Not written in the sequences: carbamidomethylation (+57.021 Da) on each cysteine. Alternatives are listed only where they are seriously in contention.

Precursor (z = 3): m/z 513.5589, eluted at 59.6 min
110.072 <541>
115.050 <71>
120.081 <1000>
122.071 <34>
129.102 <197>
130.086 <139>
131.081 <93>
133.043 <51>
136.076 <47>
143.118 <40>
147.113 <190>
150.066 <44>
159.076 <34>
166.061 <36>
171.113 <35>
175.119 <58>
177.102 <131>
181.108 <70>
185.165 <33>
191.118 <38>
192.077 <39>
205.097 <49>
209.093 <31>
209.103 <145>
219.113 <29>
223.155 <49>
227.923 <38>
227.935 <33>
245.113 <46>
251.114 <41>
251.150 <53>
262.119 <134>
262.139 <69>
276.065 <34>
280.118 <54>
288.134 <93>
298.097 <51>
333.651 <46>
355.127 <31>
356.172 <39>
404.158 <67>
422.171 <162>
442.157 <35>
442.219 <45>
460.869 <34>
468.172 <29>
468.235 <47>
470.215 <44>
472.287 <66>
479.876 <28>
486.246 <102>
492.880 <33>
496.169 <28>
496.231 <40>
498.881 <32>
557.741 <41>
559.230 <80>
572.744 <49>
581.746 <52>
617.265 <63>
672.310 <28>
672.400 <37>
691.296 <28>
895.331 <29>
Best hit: GTFAHLSELHCDK + an aluminium ion in place of three protons (+23.958 Da) (site open) (good, 90%)
Neutral mass: 1537.655 Da
Peak annotations: 110.072 [imm(H)] | 120.081 [imm(F)] | 129.102 [y1-H2O] | 130.086 [y1-NH3] | 131.081 [a2] | 133.043 [imm(C(cam))] | 147.113 [y1] | 159.076 [b2] | 181.108 [internal AH-CO] | 191.118 [internal FA-CO] | 209.103 [internal AH] | 219.113 [internal FA] | 223.155 [internal HL-CO] | 245.113 [y2-NH3] | 251.150 [internal HL] | 262.139 [y2] | 276.065 [internal CD] | 280.118 [y4^2] | 288.134 [b3-H2O] | 298.097 [internal HC] | 356.172 [internal FAH] | 404.158 [y3-H2O] | 422.171 [y3] | 460.869 [y11^3] | 496.231 [b5-H2O] | 559.230 [y4] | 572.744 [y9-H2O^2] | 581.746 [y9^2] | 617.265 [y10^2] | 672.310 [y5]

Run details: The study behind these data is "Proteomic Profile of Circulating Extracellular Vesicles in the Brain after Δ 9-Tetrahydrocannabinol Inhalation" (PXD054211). Species of origin: Rattus norvegicus. Conditions of this sample: strain: Wistar; material: cerebrospinal fluid extracellular vesicles; extract: size-exclusion EV isolation, RIPA lysis, tryptic digest. Digested with trypsin. MS/MS acquired on Q Exactive HF-X.